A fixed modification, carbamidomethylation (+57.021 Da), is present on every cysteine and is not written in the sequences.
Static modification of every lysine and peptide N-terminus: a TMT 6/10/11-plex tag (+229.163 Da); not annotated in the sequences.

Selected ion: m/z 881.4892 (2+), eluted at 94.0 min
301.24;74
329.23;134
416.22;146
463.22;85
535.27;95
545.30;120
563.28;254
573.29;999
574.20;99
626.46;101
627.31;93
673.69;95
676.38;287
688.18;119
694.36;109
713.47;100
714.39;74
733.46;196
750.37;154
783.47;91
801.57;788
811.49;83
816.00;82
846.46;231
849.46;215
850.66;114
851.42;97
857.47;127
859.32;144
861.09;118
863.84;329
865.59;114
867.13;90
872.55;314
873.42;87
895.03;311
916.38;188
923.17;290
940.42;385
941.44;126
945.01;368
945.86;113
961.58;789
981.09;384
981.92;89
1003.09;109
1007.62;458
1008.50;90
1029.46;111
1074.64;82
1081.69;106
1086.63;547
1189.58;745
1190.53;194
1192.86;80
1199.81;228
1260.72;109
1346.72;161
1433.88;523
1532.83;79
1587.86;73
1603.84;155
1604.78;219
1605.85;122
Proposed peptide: VSFLGLDLDAQQAR (prob. 0.99)
PTMs: only the fixed ones; Molecular formula: C75[13C]4H129N20[15N]O24; Calculated mass: 1760.9624 Da; Precursor mass error: +0.8 ppm; Share of listed intensity explained: 57%; Bond coverage: 11 of 13; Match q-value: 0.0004; Protein match: Angiotensin-converting enzyme (ACE, P12821); Species: Homo sapiens; Measured neutral mass: 1760.964 Da; Order taken from the database: Q11-A13
What each peak is: {"573.29": "y5", "688.18": "y6", "801.57": "y7", "916.38": "y8", "1029.46": "y9", "1086.63": "y10", "1199.81": "y11", "1346.72": "y12", "1433.88": "y13", "329.23": "b1", "416.22": "b2", "563.28": "b3", "676.38": "b4", "733.46": "b5", "846.46": "b6", "961.58": "b7", "1074.64": "b8", "1189.58": "b9", "1260.72": "b10", "1587.86": "b13", "783.47": "y7-H2O", "545.30": "b3-H2O", "301.24": "a1", "535.27": "a3", "872.55": "p-H2O++", "574.20": "y5 isotope", "1190.53": "b9 isotope"}

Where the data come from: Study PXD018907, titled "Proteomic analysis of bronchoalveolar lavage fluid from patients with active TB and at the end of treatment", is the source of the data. The analysed material came from Homo sapiens. BALF supernatant filtered, concentrated, albumin/IgG depleted, acetone precipitated, FASP trypsin digestion, TMT 10-plex labelling, pooled, C18 StageTip high-pH fractionation (10 fractions); nanoLC C18, Orbitrap Fusion Lumos, positive DDA SPS-MS3. The sample: material: bronchoalveolar lavage fluid supernatant; mixed groups: active TB pretreatment and end of treatment in one TMT set; extract: albumin and IgG depleted, C18 StageTip fractionated peptides; fraction: fraction 6. The sample was digested using trypsin. Mass spectrometer: Orbitrap Fusion Lumos. Fragmentation method: CID. Fragment masses are of low resolution, good to about 0.5 m/z.